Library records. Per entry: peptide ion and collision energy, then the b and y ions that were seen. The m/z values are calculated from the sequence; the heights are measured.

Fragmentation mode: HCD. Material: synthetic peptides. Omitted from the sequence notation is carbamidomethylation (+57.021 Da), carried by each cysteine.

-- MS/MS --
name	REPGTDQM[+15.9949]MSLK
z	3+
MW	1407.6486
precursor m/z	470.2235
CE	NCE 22
MZ | Abundance | Ion
--- | --- | ---
147.113 | 46 | y_1
260.197 | 23 | y_2
271.140 | 15 | b_5++
286.151 | 69 | b_2
313.156 | 8 | y_5++
328.654 | 23 | b_6++
347.229 | 46 | y_3
377.185 | 38 | y_6++
392.683 | 23 | b_7++
434.699 | 54 | y_7++
440.225 | 100 | b_4
466.201 | 62 | b_8++
478.269 | 77 | y_4
485.223 | 8 | y_8++
541.273 | 62 | b_5
562.260 | 8 | y_10++
575.237 | 15 | b_10++
625.305 | 92 | y_5
656.300 | 46 | b_6
753.363 | 46 | y_6
784.358 | 15 | b_7
868.390 | 31 | y_7

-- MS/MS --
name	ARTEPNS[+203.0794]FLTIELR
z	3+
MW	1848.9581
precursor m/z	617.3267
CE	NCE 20
MZ | Abundance | Ion
--- | --- | ---
288.203 | 13 | y_2
316.192 | 5 | y_5++
372.734 | 15 | y_6++
417.246 | 19 | y_3
446.269 | 4 | y_7++
530.330 | 26 | y_4
553.759 | 4 | b_8++
631.377 | 100 | y_5
669.331 | 5 | b_6
744.461 | 69 | y_6
891.530 | 12 | y_7
959.443 | 5 | b_7
1106.511 | 12 | b_8
1219.595 | 5 | b_9

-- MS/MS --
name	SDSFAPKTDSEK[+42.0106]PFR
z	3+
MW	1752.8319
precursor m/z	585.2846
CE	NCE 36
MZ | Abundance | Ion
--- | --- | ---
175.119 | 16 | y_1
203.066 | 53 | b_2
210.124 | 7 | y_3++
290.098 | 15 | b_3
295.176 | 3 | y_4++
322.187 | 6 | y_2
403.214 | 1 | y_6++
419.240 | 72 | y_3
511.251 | 2 | y_8++
575.299 | 32 | y_9++
589.346 | 35 | y_4
623.825 | 78 | y_10++
659.344 | 21 | y_11++
718.388 | 10 | y_5
732.878 | 3 | y_12++
776.394 | 12 | y_13++
805.420 | 44 | y_6
833.907 | 2 | y_14++
834.399 | 3 | b_8
920.447 | 41 | y_7
1021.495 | 100 | y_8
1149.590 | 22 | y_9
1246.643 | 31 | y_10
1317.680 | 1 | y_11

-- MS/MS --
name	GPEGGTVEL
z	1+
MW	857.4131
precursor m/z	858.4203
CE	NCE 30
MZ | Abundance | Ion
--- | --- | ---
155.081 | 42 | b_2
261.145 | 18 | y_2
284.124 | 100 | b_3
341.146 | 58 | b_4
360.213 | 11 | y_3
398.167 | 42 | b_5
499.215 | 55 | b_6
575.304 | 9 | y_6
598.283 | 55 | b_7
727.326 | 45 | b_8
801.399 | 9 | y_8

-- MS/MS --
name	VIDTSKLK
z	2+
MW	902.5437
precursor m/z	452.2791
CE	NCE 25
MZ | Abundance | Ion
--- | --- | ---
147.113 | 3 | y_1
213.160 | 21 | b_2
260.197 | 1 | y_2
328.187 | 3 | b_3
346.203 | 2 | y_6++
402.745 | 10 | y_7++
475.324 | 3 | y_4
576.372 | 11 | y_5
691.398 | 100 | y_6
757.445 | 2 | b_7
804.483 | 16 | y_7

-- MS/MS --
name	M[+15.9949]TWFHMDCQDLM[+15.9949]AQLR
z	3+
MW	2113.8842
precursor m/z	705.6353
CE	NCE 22
MZ | Abundance | Ion
--- | --- | ---
175.119 | 13 | y_1
249.090 | 19 | b_2
288.203 | 14 | y_2
317.671 | 8 | y_5++
374.213 | 13 | y_6++
416.262 | 16 | y_3
431.726 | 5 | y_7++
435.170 | 3 | b_3
483.186 | 2 | b_7++
487.299 | 46 | y_4
495.755 | 6 | y_8++
563.201 | 8 | b_8++
575.771 | 10 | y_9++
582.238 | 2 | b_4
627.230 | 20 | b_9++
634.334 | 77 | y_5
684.744 | 100 | b_10++
741.286 | 30 | b_11++
747.418 | 36 | y_6
767.334 | 14 | y_12++
814.804 | 21 | b_12++
840.868 | 19 | y_13++
850.322 | 11 | b_13++
862.445 | 42 | y_7
914.352 | 8 | b_14++
933.908 | 59 | y_14++
965.364 | 8 | b_7
970.894 | 6 | b_15++
984.432 | 12 | y_15++
990.504 | 9 | y_8
1125.395 | 10 | b_8
1253.454 | 6 | b_9
1368.481 | 16 | b_10
1481.565 | 3 | b_11